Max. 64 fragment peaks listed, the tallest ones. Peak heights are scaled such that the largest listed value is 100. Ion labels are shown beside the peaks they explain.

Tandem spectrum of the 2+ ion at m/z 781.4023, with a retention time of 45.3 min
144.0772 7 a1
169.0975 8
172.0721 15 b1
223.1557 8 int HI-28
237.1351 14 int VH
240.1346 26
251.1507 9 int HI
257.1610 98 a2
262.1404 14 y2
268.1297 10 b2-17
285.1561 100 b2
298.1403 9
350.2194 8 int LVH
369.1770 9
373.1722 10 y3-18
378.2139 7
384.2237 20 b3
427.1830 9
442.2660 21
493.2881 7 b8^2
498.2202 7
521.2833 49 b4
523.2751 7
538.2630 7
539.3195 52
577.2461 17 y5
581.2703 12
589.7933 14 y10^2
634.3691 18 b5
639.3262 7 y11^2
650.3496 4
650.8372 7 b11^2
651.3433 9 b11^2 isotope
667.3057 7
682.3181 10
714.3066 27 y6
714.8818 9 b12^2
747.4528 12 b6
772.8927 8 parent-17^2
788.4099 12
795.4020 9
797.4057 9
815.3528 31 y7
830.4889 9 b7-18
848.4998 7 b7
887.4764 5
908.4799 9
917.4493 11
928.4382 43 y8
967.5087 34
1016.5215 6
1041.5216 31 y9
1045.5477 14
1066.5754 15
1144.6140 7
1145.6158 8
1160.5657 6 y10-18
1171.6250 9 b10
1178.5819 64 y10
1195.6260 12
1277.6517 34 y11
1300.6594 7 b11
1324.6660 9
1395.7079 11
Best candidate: (+57.02)-NLVHIITHGEEKD
Chance of being right: 0.90
Close rivals: none close
Modified residues: carbamidomethylation on the N-terminus; Chemical formula: C67H108N20O23; Theoretical neutral mass: 1560.7896 Da; Precursor error: +0.3 ppm; Matched intensity: 67%

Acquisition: This one is from Mus musculus. Recorded for this sample: material: soleus muscle fiber sarcoplasm, laser-microdissected; extract: tryptic digest. The digesting enzyme was trypsin. Instrument used: Q Exactive.